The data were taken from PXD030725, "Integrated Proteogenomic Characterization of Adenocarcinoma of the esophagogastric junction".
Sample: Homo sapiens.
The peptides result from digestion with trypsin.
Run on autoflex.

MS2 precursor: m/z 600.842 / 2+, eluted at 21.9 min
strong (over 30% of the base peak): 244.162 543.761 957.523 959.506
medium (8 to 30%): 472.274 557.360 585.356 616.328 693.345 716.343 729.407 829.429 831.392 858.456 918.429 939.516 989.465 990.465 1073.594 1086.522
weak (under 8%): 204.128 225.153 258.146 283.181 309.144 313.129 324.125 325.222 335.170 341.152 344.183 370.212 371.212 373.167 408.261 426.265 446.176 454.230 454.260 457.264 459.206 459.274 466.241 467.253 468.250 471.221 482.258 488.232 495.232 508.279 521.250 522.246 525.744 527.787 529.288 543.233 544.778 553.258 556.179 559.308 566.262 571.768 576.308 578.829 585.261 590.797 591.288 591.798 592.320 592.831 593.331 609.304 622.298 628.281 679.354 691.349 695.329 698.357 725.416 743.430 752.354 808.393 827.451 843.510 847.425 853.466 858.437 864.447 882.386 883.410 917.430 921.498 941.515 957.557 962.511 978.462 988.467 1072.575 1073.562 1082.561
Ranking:
1) KLTELGTVDPK 0.99
PTMs: none | Chemical formula: C53H93N13O18 | Theoretical neutral mass: 1199.6762 Da | Cleavages seen: 9 of 10 | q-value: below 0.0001 | Source protein: Ras GTPase-activating-like protein IQGAP1 (IQGAP1, P46940) | Residues: 1465-1475 | Residues whose order the peaks leave open: V8-D9
Peak assignments: y2 244.162, internal GTV 258.146, b3-H2O 325.222, internal GTVD 373.167, b4-H2O 454.260, internal LTEL 457.264, b4 472.274, b10(2+) 527.787, a5 557.360, y5 559.308, b5 585.356, prec-NH3(2+) 592.320, y6 616.328, b7-H2O 725.416, y7 729.407, b7 743.430, y8 858.456, b9-H2O 939.516, b9 957.523, y9 959.506, y10 1072.575
Another precursor seems to contribute: LPASHATWMGK [z=2] - y4 521.250, y5 622.298, y8 917.430, y9 988.467